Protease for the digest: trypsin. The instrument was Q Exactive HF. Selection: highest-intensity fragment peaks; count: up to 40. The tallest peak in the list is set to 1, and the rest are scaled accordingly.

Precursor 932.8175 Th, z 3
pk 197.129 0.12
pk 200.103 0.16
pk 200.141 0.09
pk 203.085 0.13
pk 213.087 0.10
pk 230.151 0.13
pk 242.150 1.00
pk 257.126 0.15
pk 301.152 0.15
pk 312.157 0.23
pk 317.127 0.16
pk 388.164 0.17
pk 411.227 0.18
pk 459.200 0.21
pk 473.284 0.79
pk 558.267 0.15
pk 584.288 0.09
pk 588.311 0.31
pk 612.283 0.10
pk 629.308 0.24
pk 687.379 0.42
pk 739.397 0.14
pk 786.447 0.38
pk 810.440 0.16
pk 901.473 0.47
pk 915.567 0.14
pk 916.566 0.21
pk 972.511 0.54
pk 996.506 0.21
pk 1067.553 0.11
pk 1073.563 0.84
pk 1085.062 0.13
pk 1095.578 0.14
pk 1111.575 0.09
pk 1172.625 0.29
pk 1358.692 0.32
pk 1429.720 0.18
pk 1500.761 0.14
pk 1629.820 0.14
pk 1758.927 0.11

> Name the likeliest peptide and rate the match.
AVAMGQAPDVVKEAAGEVTADVVDGGLAR (very likely)

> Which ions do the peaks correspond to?
242.150: b3+; 1073.563: y11+; 473.284: y5+; 972.511: y10+; 901.473: y9+; 687.379: y7+; 786.447: y8+; 1358.692: y14+; 588.311: y6+; 1172.625: y12+; 629.308: b7+; 312.157: internal PDV; 411.227: internal PDVV; 1429.720: y15+; 388.164: internal AMGQ; 317.127: internal MGQ; 200.103: internal QA; 558.267: b6+; 257.126: internal GQA; 1629.820: y17+; 1500.761: y16+; 203.085: internal AM; 213.087: internal PD; 612.283: b7-NH3+; 1111.575: y23-NH3++

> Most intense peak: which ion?
Peak m/z 242.150 -> b3+: the first 3 residues (AVA), charge 1+.

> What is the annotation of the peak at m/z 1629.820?
The ion at m/z 1629.820 is y17+, corresponding to the last 17 residues (EAAGEVTADVVDGGLAR), charge 1+.

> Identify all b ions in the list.
b3, b6 and b7.

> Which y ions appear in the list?
y5, y6, y7, y8, y9, y10, y11, y12, y14, y15, y16 and y17.